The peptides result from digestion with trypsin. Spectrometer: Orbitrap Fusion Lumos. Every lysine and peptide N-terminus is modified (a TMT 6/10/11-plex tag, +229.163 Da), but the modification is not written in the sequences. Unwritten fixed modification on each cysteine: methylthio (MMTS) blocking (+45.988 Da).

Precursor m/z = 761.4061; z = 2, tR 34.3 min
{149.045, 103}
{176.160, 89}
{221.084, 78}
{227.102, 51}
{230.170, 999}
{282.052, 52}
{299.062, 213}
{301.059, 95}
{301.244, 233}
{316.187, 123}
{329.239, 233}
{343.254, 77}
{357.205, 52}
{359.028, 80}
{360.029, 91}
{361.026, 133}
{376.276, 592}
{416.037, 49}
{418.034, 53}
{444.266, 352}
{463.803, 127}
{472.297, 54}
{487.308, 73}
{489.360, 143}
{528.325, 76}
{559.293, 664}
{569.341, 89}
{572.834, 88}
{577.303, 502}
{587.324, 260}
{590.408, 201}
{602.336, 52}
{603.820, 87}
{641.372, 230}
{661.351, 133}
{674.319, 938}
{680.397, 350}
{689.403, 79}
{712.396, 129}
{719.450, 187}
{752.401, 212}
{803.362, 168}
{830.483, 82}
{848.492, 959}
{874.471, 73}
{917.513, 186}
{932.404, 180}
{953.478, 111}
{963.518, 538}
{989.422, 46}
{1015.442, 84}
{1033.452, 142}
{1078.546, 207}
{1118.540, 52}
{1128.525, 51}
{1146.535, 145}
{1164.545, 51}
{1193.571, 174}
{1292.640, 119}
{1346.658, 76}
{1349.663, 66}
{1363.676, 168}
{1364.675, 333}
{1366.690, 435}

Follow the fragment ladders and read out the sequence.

The neutral mass is 1520.798 Da for the 2+ precursor at m/z 761.4061.

y series | from C-terminus | start H2O + H+ (19.018):
y1 376.276: +357.258 = K(+229.16)
y2 489.360: +113.084 = L/I
y3 590.408: +101.048 = T
y4 719.450: +129.042 = E
y5 848.492: +129.042 = E
y6 963.518: +115.026 = a gap consistent with D
y7 1078.546: +115.028 = D
y8 1193.571: +115.025 = D
MH+ - last y ion: 328.23 = V with the terminal +229.16

Start at 1.007 (a proton) and follow the b series from the N-terminus:
b1 329.239: +328.232 = V with the terminal +229.16
b2 444.266: +115.027 = D
b3 559.293: +115.027 = D
b4 674.319: +115.026 = a gap consistent with D
b5 803.362: +129.043 = E
b6 932.404: +129.042 = E
b7 1033.452: +101.048 = T
b8 1146.535: +113.083 = L/I
How far from the last b ion to MH+ minus water? 357.26 = K(+229.16)

Putting the steps together: VDD(115.026 Da)EETLK. This is not a full sequence. Any L could be I.

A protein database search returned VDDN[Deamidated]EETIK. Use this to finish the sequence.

Gap 115.026 -> N[Deamidated] (115.027)
Its calculated mass is 1520.798 Da, and the precursor gives 1520.798.

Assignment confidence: 99%
Annotated peaks: 230.170: cleaved tag | 301.244: a1 | 329.239: b1 | 376.276: y1 | 444.266: b2 | 489.360: y2 | 559.293: b3 | 590.408: y3 | 674.319: b4 | 719.450: y4 | 752.401: precursor-H2O(2+) | 803.362: b5 | 830.483: y5-H2O | 848.492: y5 | 932.404: b6 | 963.518: y6 | 1015.442: b7-H2O | 1033.452: b7 | 1078.546: y7 | 1118.540: a8 | 1128.525: b8-H2O | 1146.535: b8 | 1193.571: y8